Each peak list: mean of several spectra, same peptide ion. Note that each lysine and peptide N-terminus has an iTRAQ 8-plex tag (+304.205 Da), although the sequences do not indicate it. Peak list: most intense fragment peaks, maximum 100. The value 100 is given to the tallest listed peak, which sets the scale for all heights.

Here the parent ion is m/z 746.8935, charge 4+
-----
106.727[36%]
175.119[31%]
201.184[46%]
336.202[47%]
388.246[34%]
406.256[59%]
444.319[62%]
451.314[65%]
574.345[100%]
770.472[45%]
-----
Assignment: TPAPVVTEASSEESGNTATAESIK - tentative
Annotated peaks:
b1: 406.26
y1: 451.31
b3: 574.35
b5: 770.47

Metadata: In terms of species, the sample is from Arabidopsis thaliana. For these spectra the fragmentation method was HCD.